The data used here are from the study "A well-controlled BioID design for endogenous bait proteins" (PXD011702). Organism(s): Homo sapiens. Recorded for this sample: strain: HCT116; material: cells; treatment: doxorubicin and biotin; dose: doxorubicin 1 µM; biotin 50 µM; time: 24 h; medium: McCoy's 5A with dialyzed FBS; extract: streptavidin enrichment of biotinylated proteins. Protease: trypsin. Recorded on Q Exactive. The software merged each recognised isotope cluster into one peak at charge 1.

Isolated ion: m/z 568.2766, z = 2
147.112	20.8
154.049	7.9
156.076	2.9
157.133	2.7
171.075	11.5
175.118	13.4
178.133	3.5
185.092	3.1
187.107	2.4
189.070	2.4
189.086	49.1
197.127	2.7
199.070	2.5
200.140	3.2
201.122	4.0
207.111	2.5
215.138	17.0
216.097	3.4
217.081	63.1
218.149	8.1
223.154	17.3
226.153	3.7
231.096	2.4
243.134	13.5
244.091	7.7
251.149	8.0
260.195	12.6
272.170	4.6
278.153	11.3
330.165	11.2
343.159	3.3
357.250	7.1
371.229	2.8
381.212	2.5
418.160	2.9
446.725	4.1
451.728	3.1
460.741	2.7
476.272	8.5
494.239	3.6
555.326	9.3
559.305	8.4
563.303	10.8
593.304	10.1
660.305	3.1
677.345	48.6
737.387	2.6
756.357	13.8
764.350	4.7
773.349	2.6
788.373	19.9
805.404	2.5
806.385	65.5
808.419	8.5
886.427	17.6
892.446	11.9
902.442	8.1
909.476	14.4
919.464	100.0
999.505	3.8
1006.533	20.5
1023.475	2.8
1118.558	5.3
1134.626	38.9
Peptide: SELENSSELK
Estimated probability: 0.99
Elemental formula: C46H78N12O21 | Monoisotopic mass: 1134.5404 Da | Explained intensity: 59% | Bond coverage: 7 of 9 | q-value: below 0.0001 | Source protein: Protein ITPRID2 (ITPRID2, P28290) | Specificity: one end was not made by the enzyme | Stretches of unproven order: S1-E2, S7-E8
Interpreted peaks: y1 = 147.11, a2 = 189.09, b2-H2O = 199.07, internal-EL-CO = 215.14, internal-EN-CO = 216.10, b2 = 217.08, internal-EL = 243.13, internal-EN = 244.09, y2 = 260.20, b3 = 330.17, y3-H2O = 371.23, y8-NH3 2+ = 451.73, y4 = 476.27, y5 = 563.30, y6 = 677.35, y7-H2O = 788.37, y7 = 806.39, y8-NH3 = 902.44, y8 = 919.46